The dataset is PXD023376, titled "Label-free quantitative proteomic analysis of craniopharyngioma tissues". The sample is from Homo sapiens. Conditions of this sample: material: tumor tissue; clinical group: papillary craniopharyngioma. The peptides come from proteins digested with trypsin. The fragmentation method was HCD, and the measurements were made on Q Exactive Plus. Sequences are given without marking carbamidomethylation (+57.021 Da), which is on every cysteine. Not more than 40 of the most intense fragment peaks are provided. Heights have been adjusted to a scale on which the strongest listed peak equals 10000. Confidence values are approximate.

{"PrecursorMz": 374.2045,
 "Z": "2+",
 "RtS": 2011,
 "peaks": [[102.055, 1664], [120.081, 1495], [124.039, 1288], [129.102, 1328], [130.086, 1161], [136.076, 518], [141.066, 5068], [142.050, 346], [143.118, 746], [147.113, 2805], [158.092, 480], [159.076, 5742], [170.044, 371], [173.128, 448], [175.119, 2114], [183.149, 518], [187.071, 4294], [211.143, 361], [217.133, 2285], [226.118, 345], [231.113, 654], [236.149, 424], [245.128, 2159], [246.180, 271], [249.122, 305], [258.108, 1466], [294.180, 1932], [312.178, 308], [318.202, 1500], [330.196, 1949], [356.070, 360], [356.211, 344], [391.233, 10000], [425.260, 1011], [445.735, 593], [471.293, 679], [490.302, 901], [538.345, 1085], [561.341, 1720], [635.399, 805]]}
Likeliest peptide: GEAVPFK (confident, 99%)
Calculated mass: 746.3963 Da
Explained intensity: 63%
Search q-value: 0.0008
Neutral mass: 746.394 Da
Residues the ladder does not order: G1-E2
Interpreted peaks:
immonium E: 102.055
immonium F: 120.081
y1-H2O: 129.102
y1-NH3: 130.086
y1: 147.113
a2: 159.076
b2: 187.071
PF-CO internal: 217.133
PF internal: 245.128
b3: 258.108
y2: 294.180
y3: 391.233
y4: 490.302
y5: 561.341